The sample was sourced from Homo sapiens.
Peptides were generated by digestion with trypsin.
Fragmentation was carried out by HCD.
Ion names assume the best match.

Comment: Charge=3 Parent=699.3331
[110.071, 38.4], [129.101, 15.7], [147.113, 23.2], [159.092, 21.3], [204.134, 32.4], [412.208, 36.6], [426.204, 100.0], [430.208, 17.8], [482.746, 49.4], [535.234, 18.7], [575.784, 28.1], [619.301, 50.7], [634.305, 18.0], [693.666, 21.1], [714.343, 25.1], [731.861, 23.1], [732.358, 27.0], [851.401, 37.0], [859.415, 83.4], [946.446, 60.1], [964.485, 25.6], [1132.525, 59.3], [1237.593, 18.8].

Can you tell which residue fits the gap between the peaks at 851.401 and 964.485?
The gap amounts to 113.084; the matching residue is leucine or isoleucine (L/I) at residue mass 113.084.

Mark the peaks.
immonium H at 110.071; y1-H2O at 129.101; y1 at 147.113; immonium W at 159.092; y2 at 204.134; b7(2+) at 426.204; y8(2+) at 430.208; b8(2+) at 482.746; y5 at 535.234; b9(2+) at 575.784; b10(2+) at 619.301; y6 at 634.305; prec-NH3(3+) at 693.666; b6 at 714.343; b12(2+) at 731.861; b12(2+) iso1 at 732.358; b7 at 851.401; y8 at 859.415; y9 at 946.446; b8 at 964.485; y10 at 1132.525; b10 at 1237.593

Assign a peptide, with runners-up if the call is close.
(+42.01)-IDRGETHLWSPQVSEDGK 0.90